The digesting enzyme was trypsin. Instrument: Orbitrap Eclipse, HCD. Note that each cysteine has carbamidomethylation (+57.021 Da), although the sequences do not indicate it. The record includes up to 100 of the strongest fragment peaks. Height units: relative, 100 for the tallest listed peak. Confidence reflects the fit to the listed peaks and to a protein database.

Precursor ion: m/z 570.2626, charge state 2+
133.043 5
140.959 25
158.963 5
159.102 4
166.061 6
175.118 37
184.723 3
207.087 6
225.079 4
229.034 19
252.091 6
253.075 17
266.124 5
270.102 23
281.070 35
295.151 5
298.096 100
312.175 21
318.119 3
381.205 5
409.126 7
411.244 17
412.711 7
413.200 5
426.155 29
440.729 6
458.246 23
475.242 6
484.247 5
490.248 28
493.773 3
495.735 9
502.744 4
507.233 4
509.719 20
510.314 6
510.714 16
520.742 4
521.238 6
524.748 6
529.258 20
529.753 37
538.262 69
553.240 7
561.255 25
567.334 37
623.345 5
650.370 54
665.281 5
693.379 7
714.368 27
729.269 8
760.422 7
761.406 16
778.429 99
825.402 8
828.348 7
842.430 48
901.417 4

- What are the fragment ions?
  - 133.043: a1
- 175.118: y1
- 266.124: internal HQ
- 270.102: a2
- 295.151: y2-NH3
- 298.096: b2
- 312.175: y2
- 409.126: b3-NH3
- 411.244: y3
- 413.200: y7-NH3++
- 426.155: b3
- 458.246: y8-CH4SO++
- 490.248: y8++
- 510.314: y4
- 538.262: parent-CH4SO++
- 561.255: parent-H2O++
- 567.334: y5
- 650.370: y6-CH4SO
- 665.281: b6-CH4SO
- 714.368: y6
- 729.269: b6
- 778.429: y7-CH4SO
- 825.402: y7-NH3
- 828.348: b7
- 842.430: y7

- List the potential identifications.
  1) CHQM[Oxidation]GVVHR | 99%

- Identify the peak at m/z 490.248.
  Assignment for m/z 490.248: y8++, i.e. the last 8 residues (HQMGVVHR), charge 2+.

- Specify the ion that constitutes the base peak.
  The peak at m/z 298.096 belongs to b2, i.e. the first 2 residues (CH), charge 1+.

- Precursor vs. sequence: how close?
  Using the theoretical m/z of 570.2635, one obtains an error of -1.6 ppm.